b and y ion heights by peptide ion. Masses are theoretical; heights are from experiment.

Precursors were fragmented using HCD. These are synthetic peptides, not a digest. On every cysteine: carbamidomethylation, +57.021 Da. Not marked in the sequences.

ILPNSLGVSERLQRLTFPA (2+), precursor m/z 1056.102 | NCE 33
1166.653/60 (b(11))
1101.653/110 (y(9))
1011.578/100 (b(18)^2+)
999.560/110 (y(18)^2+)
963.052/300 (b(17)^2+)
945.552/100 (y(8))
943.018/999 (y(17)^2+)
889.518/170 (b(16)^2+)
881.509/30 (b(9))
838.994/60 (b(15)^2+)
837.470/110 (y(15)^2+)
832.468/170 (y(7))
794.477/40 (b(8))
793.954/80 (y(14)^2+)
782.452/140 (b(14)^2+)
737.412/40 (y(13)^2+)
708.902/30 (y(12)^2+)
704.409/50 (y(6))
659.367/40 (y(11)^2+)
638.387/30 (b(6))
551.330/130 (y(9)^2+)
334.176/150 (y(3))
227.175/100 (b(2))
187.108/529 (y(2))

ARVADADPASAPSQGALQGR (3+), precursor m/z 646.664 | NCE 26
1071.554/100 (y(11))
1025.501/470 (b(11))
984.522/60 (y(10))
954.464/100 (b(10))
913.485/999 (y(9))
867.432/130 (b(9))
816.432/120 (y(8))
733.355/20 (b(16)^2+)
729.400/90 (y(7))
699.342/480 (b(7))
697.837/30 (b(15)^2+)
620.326/60 (y(13)^2+)
601.342/220 (y(6))
584.315/30 (b(6))
561.781/10 (b(12)^2+)
544.320/40 (y(5))
536.281/30 (y(11)^2+)
513.254/70 (b(11)^2+)
492.765/140 (y(10)^2+)
477.736/130 (b(10)^2+)
473.283/70 (y(4))
457.246/909 (y(9)^2+)
434.220/90 (b(9)^2+)
398.701/240 (b(8)^2+)
365.204/20 (y(7)^2+)
360.199/50 (y(3))
350.175/20 (b(7)^2+)
232.140/50 (y(2))

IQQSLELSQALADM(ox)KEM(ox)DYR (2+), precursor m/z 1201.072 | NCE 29
1589.693/133 (y(13))
1374.603/100 (y(11))
1303.566/133 (y(10))
1190.482/166 (y(9))
1119.445/166 (y(8))
1098.579/166 (b(10))
1004.418/200 (y(7))
899.483/100 (b(8))
812.451/166 (b(7))
729.287/133 (y(5))
699.367/300 (b(6))
600.245/67 (y(4))
570.325/100 (b(5))
457.241/133 (b(4))
453.209/67 (y(3))
370.208/166 (b(3))
338.182/999 (y(2))
242.150/300 (b(2))
175.119/100 (y(1))

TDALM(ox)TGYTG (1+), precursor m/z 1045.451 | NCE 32
869.371/20 (b(8))
706.308/50 (b(7))
649.286/30 (b(6))
645.255/50 (y(6))
548.238/160 (b(5))
498.219/50 (y(5))
401.203/420 (b(4))
340.150/30 (y(3))
288.119/999 (b(3))
217.082/280 (b(2))
177.087/70 (y(2))